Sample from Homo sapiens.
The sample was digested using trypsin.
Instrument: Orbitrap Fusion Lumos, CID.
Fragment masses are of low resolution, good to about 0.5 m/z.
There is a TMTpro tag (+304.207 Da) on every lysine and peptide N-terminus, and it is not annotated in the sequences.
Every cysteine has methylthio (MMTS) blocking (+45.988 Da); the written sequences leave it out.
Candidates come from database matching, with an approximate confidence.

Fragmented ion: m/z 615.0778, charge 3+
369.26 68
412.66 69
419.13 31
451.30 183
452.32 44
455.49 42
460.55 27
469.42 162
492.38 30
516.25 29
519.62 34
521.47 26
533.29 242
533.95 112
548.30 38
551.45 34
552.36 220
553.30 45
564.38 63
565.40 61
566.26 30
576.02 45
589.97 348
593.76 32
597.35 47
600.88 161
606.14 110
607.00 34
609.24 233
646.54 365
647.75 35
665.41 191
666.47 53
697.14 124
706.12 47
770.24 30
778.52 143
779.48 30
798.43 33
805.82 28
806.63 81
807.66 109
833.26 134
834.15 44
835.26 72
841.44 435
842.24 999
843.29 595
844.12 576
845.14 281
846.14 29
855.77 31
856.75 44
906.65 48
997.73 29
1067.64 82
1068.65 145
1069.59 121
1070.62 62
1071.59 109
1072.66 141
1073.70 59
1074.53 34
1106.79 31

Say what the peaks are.
451.30 [y1]; 452.32 [y1 13C]; 469.42 [b3^2]; 533.29 [b4^2]; 552.36 [y2]; 553.30 [y2 13C]; 589.97 [b5^2]; 609.24 [precursor-H2O^3]; 646.54 [b6^2]; 665.41 [y3]; 666.47 [y3 13C]; 697.14 [b7^2]; 778.52 [y4]; 779.48 [y4 13C]; 806.63 [b2-H2O]; 906.65 [y5]; 1106.79 [y7]

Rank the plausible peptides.
KSLQLLTK, very high, 99%

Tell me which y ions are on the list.
y1, y2, y3, y4, y5 and y7.

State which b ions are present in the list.
b3, b4, b5, b6 and b7.

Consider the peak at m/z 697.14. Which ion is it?
The signal at m/z 697.14 corresponds to b7^2, namely the first 7 residues (KSLQLLT), charge 2+.

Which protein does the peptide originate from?
E3 ubiquitin-protein ligase TRIM13 (TRIM13, O60858), residues 170 to 177.